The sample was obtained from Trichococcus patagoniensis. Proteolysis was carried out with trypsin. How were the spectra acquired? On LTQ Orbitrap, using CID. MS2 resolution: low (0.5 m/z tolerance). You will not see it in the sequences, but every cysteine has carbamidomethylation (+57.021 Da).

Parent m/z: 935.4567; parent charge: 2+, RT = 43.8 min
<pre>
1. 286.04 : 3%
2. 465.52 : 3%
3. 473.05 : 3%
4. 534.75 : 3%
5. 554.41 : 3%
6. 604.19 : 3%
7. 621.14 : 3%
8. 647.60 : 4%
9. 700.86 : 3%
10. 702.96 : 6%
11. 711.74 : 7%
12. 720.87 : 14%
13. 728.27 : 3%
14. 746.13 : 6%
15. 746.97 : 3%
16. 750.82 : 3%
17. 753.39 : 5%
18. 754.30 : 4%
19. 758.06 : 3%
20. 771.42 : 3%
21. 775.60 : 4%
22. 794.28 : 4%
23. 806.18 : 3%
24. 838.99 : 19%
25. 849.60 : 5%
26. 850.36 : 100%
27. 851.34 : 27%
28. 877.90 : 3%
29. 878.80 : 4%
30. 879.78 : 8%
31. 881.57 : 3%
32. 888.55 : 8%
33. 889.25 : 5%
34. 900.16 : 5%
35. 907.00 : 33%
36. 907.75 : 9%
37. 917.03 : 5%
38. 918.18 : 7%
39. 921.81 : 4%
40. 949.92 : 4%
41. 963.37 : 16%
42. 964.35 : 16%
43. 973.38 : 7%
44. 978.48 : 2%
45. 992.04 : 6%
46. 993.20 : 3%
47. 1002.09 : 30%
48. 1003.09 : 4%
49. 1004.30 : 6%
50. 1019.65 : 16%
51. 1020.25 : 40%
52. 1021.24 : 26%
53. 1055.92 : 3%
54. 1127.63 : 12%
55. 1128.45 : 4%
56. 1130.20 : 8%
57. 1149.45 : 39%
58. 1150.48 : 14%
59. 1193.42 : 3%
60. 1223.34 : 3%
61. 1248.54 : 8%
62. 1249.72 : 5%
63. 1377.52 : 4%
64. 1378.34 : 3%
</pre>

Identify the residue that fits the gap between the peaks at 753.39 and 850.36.
The difference is 96.97, which corresponds to proline (P), residue mass 97.05.

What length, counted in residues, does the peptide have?
The peptide has 15 residues.

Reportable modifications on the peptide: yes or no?
No reportable modification.

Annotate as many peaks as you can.
604.19 b5-H2O
753.39 y6
850.36 y7
851.34 y7 isotope
889.25 b7-H2O
907.00 b7
963.37 y8
1020.25 b8
1021.24 b8 isotope
1149.45 y9
1150.48 y9 isotope
1248.54 y10
1249.72 y10 isotope
1377.52 y11
1378.34 y11 isotope

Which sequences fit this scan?
1) TYDIEVWIPAQDTYR (0.99)

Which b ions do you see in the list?
b7 and b8.

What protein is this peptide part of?
Serine--tRNA ligase (serS, A0A2T5IIC9), residues 335 to 349.